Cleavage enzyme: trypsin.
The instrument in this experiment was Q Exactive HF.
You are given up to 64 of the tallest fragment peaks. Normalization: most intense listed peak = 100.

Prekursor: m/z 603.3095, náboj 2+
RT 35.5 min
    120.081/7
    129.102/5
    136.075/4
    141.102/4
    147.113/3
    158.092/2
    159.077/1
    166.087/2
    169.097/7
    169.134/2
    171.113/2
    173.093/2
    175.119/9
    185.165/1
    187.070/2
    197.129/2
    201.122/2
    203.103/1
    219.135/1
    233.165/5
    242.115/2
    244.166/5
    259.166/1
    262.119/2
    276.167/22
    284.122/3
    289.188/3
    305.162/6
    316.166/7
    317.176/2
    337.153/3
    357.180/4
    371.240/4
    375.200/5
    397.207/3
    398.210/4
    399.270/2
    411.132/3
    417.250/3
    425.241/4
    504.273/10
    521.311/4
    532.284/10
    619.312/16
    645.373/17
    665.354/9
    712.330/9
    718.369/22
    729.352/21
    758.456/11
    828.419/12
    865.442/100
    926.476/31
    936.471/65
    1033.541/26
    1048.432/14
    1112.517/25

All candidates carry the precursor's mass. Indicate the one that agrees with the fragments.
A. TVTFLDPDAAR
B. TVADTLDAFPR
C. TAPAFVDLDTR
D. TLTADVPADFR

TAPAFVDLDTR (C). Number of matched b and y ions: 2 for A, 2 for B, 9 for C and 1 for D.

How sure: firm, 99%
Identified fragments:
| m/z | ion |
|---|---|
| 175.119 | y1 |
| 276.167 | y2 |
| 504.273 | y4 |
| 619.312 | y5 |
| 718.369 | y6 |
| 865.442 | y7 |
| 936.471 | y8 |
| 1033.541 | y9 |
| 173.093 | b2 |
| 158.092 | y1-NH3 |
| 141.102 | int(AP-CO) |
| 169.097 | int(AP) |
| 316.166 | int(PAF) |
| 120.081 | F immonium |